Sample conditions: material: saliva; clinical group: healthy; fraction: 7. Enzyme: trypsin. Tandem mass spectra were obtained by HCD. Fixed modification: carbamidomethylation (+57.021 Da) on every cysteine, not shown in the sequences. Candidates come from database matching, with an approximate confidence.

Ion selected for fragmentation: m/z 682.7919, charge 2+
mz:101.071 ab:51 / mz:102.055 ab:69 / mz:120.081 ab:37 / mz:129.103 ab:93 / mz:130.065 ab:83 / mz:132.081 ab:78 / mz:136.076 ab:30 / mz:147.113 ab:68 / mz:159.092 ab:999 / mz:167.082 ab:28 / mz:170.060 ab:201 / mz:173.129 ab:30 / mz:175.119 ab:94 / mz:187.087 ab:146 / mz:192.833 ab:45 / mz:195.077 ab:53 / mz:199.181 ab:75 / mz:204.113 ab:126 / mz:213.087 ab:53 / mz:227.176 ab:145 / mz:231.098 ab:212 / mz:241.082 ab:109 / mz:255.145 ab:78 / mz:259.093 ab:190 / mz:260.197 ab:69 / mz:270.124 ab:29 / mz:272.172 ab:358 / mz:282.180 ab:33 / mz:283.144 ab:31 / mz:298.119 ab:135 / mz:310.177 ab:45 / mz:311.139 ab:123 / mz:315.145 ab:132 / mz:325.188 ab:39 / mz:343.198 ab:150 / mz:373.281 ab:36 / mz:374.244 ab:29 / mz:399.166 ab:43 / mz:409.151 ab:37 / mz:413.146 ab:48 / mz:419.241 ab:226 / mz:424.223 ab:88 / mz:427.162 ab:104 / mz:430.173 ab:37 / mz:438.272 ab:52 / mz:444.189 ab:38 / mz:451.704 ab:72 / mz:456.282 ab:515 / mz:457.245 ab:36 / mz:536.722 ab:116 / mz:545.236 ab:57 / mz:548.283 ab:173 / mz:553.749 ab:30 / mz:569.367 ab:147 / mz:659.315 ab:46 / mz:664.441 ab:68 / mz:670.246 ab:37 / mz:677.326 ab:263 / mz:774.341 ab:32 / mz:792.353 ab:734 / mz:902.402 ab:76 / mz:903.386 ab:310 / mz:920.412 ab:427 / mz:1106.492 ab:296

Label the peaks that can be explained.
| m/z | ion |
|---|---|
| 101.07 | Q immonium |
| 102.06 | a1+ |
| 120.08 | F immonium |
| 159.09 | W immonium |
| 175.12 | y1+ |
| 231.10 | a2+ |
| 241.08 | b2-H2O+ |
| 255.15 | y2-NH3+ |
| 259.09 | b2+ |
| 272.17 | y2+ |
| 315.15 | internal WQ |
| 419.24 | y3+ |
| 427.16 | b3-H2O+ |
| 430.17 | internal WQD |
| 444.19 | internal EWQ |
| 451.70 | y7-H2O++ |
| 545.24 | y8-NH3++ |
| 548.28 | y4+ |
| 553.75 | y8++ |
| 659.32 | y5-H2O+ |
| 670.25 | b5-H2O+ |
| 677.33 | y5+ |
| 774.34 | y6-H2O+ |
| 792.35 | y6+ |
| 902.40 | y7-H2O+ |
| 903.39 | y7-NH3+ |
| 920.41 | y7+ |
| 1106.49 | y8+ |

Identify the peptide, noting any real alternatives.
EEWQDEEFPR
Confidence in the match: 0.99

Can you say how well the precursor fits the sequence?
The calculated value is m/z 682.7913, and the resulting error is +0.9 ppm.

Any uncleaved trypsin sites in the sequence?
None.

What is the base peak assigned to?
The ion W immonium gives the peak at m/z 159.092; it corresponds to the immonium ion of tryptophan.

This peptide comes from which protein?
Bcl-2/adenovirus E1B 19 kDa-interacting protein 2-like protein (BNIPL, Q7Z465), residues 37 to 46.